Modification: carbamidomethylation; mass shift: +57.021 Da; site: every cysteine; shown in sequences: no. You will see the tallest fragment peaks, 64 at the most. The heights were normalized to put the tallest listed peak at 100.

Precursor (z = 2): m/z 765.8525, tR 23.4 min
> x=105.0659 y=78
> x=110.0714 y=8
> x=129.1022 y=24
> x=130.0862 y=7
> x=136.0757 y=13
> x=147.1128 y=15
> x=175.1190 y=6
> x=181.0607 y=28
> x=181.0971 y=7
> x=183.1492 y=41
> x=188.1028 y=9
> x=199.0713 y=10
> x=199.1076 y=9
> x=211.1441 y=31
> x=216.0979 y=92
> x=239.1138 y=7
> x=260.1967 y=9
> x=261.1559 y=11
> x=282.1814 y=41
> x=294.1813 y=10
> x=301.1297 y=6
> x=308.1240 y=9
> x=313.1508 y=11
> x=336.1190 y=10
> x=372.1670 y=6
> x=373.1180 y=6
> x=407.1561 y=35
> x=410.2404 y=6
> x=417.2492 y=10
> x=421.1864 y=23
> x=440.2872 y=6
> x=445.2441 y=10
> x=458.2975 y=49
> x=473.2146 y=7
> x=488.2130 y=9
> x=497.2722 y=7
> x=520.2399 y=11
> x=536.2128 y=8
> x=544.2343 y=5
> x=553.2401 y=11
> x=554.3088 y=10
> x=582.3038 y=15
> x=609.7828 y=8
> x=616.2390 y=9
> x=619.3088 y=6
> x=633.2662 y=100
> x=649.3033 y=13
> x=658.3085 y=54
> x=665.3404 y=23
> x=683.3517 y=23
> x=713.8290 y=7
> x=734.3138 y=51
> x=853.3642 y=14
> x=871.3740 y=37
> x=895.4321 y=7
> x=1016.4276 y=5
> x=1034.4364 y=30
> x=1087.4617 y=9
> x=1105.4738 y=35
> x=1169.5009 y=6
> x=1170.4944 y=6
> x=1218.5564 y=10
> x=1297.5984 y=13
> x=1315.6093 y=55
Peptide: SQPLAYHTPDCNK
Estimated confidence: 99%
Modified residues: only the fixed ones; Calculated mass: 1529.6933 Da; Intensity explained: 74%; Cleavages seen: 11 of 12; From protein: Betaine--homocysteine S-methyltransferase 1 (BHMT, Q93088); Protein positions: 246-258; Protein's organism: Homo sapiens; Precursor neutral mass: 1529.690 Da
Fragment annotation: {"147.1128": "y1", "261.1559": "y2", "421.1864": "y3", "536.2128": "y4", "633.2662": "y5", "734.3138": "y6", "871.3740": "y7", "1034.4364": "y8", "1105.4738": "y9", "553.2401": "y9++", "1218.5564": "y10", "609.7828": "y10++", "1315.6093": "y11", "658.3085": "y11++", "216.0979": "b2", "313.1508": "b3", "497.2722": "b5", "129.1022": "y1-H2O", "130.0862": "y1-NH3", "616.2390": "y5-NH3", "853.3642": "y7-H2O", "1016.4276": "y8-H2O", "1087.4617": "y9-H2O", "544.2343": "y9-H2O++", "1297.5984": "y11-H2O", "649.3033": "y11-H2O++", "713.8290": "y12-NH3++", "199.0713": "b2-NH3", "188.1028": "a2", "181.0971": "int(TP-H2O)", "183.1492": "int(PL-CO)", "199.1076": "int(TP)", "211.1441": "int(PL)", "239.1138": "int(HT)", "282.1814": "int(PLA)", "301.1297": "int(YH)", "372.1670": "int(AYH)", "373.1180": "int(PDC)", "410.2404": "int(QPLA)", "445.2441": "int(PLAY)", "473.2146": "int(AYHT)", "582.3038": "int(PLAYH)", "683.3517": "int(PLAYHT)", "110.0714": "immonium H", "136.0757": "immonium Y"}

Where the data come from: Species sampled: Homo sapiens. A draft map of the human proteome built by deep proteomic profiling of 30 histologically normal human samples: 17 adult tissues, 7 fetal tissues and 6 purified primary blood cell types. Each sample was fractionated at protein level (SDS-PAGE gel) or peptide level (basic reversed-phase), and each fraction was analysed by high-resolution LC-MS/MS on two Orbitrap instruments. The sample: clinical group: histologically normal; time: adult; material: liver; extract: basic reversed-phase peptide fractionation; method: basic reversed-phase fractionation, LTQ Orbitrap Velos; fraction: 23. The spectra were recorded with HCD fragmentation.